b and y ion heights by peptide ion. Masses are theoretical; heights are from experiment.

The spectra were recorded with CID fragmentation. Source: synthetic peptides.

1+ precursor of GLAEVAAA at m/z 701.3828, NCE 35
331.198 2 = y4, 371.193 3 = b4, 460.240 1 = y5
470.261 14 = b5, 531.277 2 = y6, 541.298 36 = b6
612.335 100 = b7

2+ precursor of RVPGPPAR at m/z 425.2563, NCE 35
175.119 53 = y1, 220.634 5 = y4^2, 246.156 5 = y2
249.145 1 = y5^2, 254.156 6 = b5^2, 256.177 39 = b2
297.672 19 = y6^2, 302.682 14 = b6^2, 338.200 7 = b7^2
343.209 11 = y3, 347.206 14 = y7^2, 353.230 9 = b3
410.251 90 = b4, 440.262 12 = y4, 497.283 12 = y5
507.304 15 = b5, 594.336 100 = y6, 604.357 9 = b6
675.394 57 = b7, 693.404 39 = y7

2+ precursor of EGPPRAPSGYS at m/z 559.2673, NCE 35
269.113 6 = y2, 326.135 2 = y3, 425.214 2 = b9^2
466.235 48 = y9^2, 494.746 2 = y10^2, 506.746 100 = b10^2
510.219 24 = y5, 537.278 5 = b5, 581.257 8 = y6
608.315 8 = b6, 737.358 5 = y7, 792.400 4 = b8
834.410 4 = y8, 849.421 9 = b9, 1012.485 3 = b10

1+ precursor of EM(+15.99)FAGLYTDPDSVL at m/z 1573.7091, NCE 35
530.282 9 = y5, 645.309 4 = y6, 665.296 7 = b6
746.357 7 = y7, 828.360 15 = b7, 909.420 17 = y8
929.407 9 = b8, 1022.504 5 = y9, 1044.434 54 = b9
1079.526 14 = y10, 1150.563 8 = y11, 1256.514 11 = b11
1297.631 12 = y12, 1343.546 13 = b12, 1442.614 100 = b13
1444.667 3 = y13

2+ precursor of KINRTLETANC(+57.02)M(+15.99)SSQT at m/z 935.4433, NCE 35
356.229 2 = b3, 422.188 3 = y4, 512.330 7 = b4
569.224 5 = y5, 571.320 1 = b10^2, 613.378 7 = b5
651.335 4 = b11^2, 724.853 12 = b12^2, 726.462 32 = b6
729.254 12 = y6, 757.832 3 = y13^2, 768.369 14 = b13^2
811.885 14 = b14^2, 814.854 4 = y14^2, 843.297 14 = y7
855.505 65 = b7, 871.396 21 = y15^2, 875.914 100 = b15^2
914.334 10 = y8, 956.552 14 = b8, 1015.382 15 = y9
1027.589 40 = b9, 1141.632 22 = b10, 1144.425 8 = y10
1257.509 3 = y11, 1301.663 6 = b11, 1358.556 1 = y12
1448.698 4 = b12, 1535.730 1 = b13, 1622.762 2 = b14
1628.700 3 = y14

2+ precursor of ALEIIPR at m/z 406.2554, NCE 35
185.128 39 = b2, 272.172 25 = y2, 314.171 46 = b3
370.737 3 = y6^2, 385.256 31 = y3, 427.255 17 = b4
498.340 50 = y4, 540.339 12 = b5, 627.382 100 = y5

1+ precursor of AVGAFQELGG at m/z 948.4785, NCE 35
503.246 7 = y5, 574.298 8 = b6, 650.314 5 = y6
703.341 28 = b7, 721.352 2 = y7, 778.373 15 = y8
816.425 100 = b8, 873.446 72 = b9, 877.441 5 = y9

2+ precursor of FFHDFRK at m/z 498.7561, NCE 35
295.144 4 = b2, 351.688 100 = y5^2, 425.703 16 = b6^2
432.203 16 = b3, 450.282 29 = y3, 547.230 23 = b4
565.309 26 = y4, 702.368 32 = y5, 850.399 4 = b6

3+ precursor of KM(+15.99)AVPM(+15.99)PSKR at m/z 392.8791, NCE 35
175.119 5 = y1, 244.153 14 = y4^2, 272.152 45 = b5^2
276.138 3 = b2, 303.214 2 = y2, 317.671 7 = y5^2
345.669 10 = b6^2, 366.197 100 = y6^2, 415.731 3 = y7^2
446.243 40 = b4, 451.250 9 = y8^2, 487.299 90 = y4
524.768 40 = y9^2, 690.331 3 = b6, 731.387 9 = y6

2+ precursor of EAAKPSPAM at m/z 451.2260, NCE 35
150.058 22 = y1, 200.613 10 = b4^2, 201.087 3 = b2
221.095 2 = y2, 318.148 21 = y3, 351.186 2 = y7^2
376.701 2 = b8^2, 386.705 2 = y8^2, 400.219 2 = b4
502.233 100 = y5, 584.304 2 = b6, 630.328 8 = y6
701.365 5 = y7, 752.394 7 = b8

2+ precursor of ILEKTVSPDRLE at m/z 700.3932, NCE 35
227.175 5 = b2, 261.145 3 = y2, 342.718 3 = b6^2
356.218 12 = b3, 358.682 1 = y6^2, 408.217 1 = y7^2
417.246 14 = y3, 458.740 3 = y8^2, 484.313 10 = b4
492.274 4 = b9^2, 522.788 25 = y9^2, 532.273 5 = y4
570.325 18 = b10^2, 585.361 21 = b5, 587.309 30 = y10^2
626.867 100 = b11^2, 629.325 40 = y5, 643.851 22 = y11^2
684.429 30 = b6, 716.357 52 = y6, 771.461 19 = b7
815.426 47 = y7, 868.514 4 = b8, 916.473 59 = y8
983.541 7 = b9, 1044.568 11 = y9, 1139.642 4 = b10
1173.611 8 = y10, 1252.726 7 = b11, 1286.695 1 = y11

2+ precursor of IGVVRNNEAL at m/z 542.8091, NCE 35
171.113 1 = b2, 203.139 7 = y2, 270.181 5 = b3
369.250 3 = b4, 377.222 2 = b7^2, 441.743 19 = b8^2
446.225 3 = y4, 457.756 5 = y8^2, 477.262 100 = b9^2
486.267 21 = y9^2, 525.351 15 = b5, 560.267 1 = y5
639.394 3 = b6, 716.369 10 = y6, 753.437 4 = b7
815.437 10 = y7, 882.479 16 = b8, 914.505 2 = y8
953.516 8 = b9, 971.527 4 = y9

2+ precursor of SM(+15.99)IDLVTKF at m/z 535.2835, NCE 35
166.086 14 = y1, 235.075 41 = b2, 294.181 27 = y2
348.159 21 = b3, 395.229 51 = y3, 452.744 37 = b8^2
463.186 13 = b4, 491.768 7 = y8^2, 494.297 27 = y4
576.270 21 = b5, 607.381 15 = y5, 675.338 60 = b6
722.408 57 = y6, 776.386 68 = b7, 835.492 100 = y7
904.481 42 = b8

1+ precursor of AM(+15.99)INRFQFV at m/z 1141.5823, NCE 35
446.207 12 = b4, 540.282 8 = y4, 602.308 32 = b5
696.383 26 = y5, 749.376 16 = b6, 810.426 24 = y6
877.435 20 = b7, 923.510 78 = y7, 1024.503 100 = b8